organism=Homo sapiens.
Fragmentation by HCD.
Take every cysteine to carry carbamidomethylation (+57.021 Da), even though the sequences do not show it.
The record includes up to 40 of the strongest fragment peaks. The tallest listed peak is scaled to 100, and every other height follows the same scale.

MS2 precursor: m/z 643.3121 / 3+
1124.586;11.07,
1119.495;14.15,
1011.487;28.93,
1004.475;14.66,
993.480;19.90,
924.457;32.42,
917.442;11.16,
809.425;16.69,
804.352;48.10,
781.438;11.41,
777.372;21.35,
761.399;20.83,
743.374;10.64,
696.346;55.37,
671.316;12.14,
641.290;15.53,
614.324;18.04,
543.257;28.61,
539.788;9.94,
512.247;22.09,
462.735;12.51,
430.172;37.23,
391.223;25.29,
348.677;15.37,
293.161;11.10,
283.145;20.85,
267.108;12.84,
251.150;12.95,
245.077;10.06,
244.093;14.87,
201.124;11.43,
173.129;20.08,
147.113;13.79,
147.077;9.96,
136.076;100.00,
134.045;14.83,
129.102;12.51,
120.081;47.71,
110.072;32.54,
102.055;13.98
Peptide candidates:
  YFRTQIDSLYEHIQD - near certain
Modified residues: none
Formula: C87H126N22O28
Mass error: +1.7 ppm
Matched intensity: 83%
Backbone bonds with an ion: 9 of 14
Protein: Long-chain-fatty-acid--CoA ligase 5 (ACSL5, Q9ULC5)
Location: 669-683
Taxon: Homo sapiens
Measured neutral mass: 1926.914 Da
Annotated peaks:
1124.586;11.07 (b9+),
1119.495;14.15 (y9+),
1011.487;28.93 (b8+),
1004.475;14.66 (y8+),
993.480;19.90 (b8-H2O+),
924.457;32.42 (b7+),
917.442;11.16 (y7+),
809.425;16.69 (b6+),
804.352;48.10 (y6+),
781.438;11.41 (a6+),
777.372;21.35 (b12++),
761.399;20.83 (?),
743.374;10.64 (?),
696.346;55.37 (b5+),
671.316;12.14 (?),
641.290;15.53 (y5+),
614.324;18.04 (?),
543.257;28.61 (int. LYEH),
539.788;9.94 (?),
512.247;22.09 (y4+),
462.735;12.51 (b7++),
430.172;37.23 (int. YEH),
391.223;25.29 (?),
348.677;15.37 (b5++),
293.161;11.10 (?),
283.145;20.85 (a2+),
267.108;12.84 (int. EH),
251.150;12.95 (int. HI),
245.077;10.06 (y2-NH3+),
244.093;14.87 (y2-H2O+),
201.124;11.43 (int. SL),
173.129;20.08 (int. SL-CO),
147.113;13.79 (?),
147.077;9.96 (?),
136.076;100.00 (imm Y),
134.045;14.83 (y1+),
129.102;12.51 (?),
120.081;47.71 (imm F),
110.072;32.54 (imm H),
102.055;13.98 (imm E)